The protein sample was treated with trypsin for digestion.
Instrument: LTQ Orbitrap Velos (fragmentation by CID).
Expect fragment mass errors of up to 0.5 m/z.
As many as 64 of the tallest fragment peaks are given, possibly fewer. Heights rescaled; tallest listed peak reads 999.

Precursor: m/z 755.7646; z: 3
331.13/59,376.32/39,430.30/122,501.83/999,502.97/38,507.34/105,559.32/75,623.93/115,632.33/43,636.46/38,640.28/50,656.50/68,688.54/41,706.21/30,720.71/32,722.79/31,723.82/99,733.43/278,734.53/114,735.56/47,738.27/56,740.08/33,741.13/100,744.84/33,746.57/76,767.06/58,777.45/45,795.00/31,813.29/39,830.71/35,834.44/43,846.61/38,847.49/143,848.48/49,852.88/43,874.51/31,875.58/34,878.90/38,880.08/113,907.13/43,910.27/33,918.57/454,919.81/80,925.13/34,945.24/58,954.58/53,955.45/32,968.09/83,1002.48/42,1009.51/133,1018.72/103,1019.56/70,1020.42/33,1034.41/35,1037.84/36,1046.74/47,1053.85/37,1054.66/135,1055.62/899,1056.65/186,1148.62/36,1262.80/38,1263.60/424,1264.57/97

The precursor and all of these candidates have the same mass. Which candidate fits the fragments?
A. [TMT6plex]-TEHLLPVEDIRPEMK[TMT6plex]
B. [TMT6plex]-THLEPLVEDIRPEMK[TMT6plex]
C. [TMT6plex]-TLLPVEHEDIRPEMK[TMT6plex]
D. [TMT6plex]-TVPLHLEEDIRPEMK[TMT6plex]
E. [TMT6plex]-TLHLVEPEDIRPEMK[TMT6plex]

Answer: D ([TMT6plex]-TVPLHLEEDIRPEMK[TMT6plex]). Matching b and y ions: 18 for A, 18 for B, 18 for C, 24 for D and 18 for E.

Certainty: near certain
Marked peaks: y13²⁺ at 918.57, b9 at 1263.60, y4 at 733.43, b2 at 430.30, y8²⁺ at 623.93, y4 13C at 734.53, b13²⁺ at 880.08, y2 at 507.34, b9 13C at 1264.57, y14²⁺ at 968.09, y7²⁺ at 559.32, b1 at 331.13, b11²⁺ at 767.06, b5 at 777.45, b9²⁺ at 632.33, y9²⁺ at 688.54, y1 at 376.32, y3 at 636.46, b8 at 1148.62, y10²⁺ at 744.84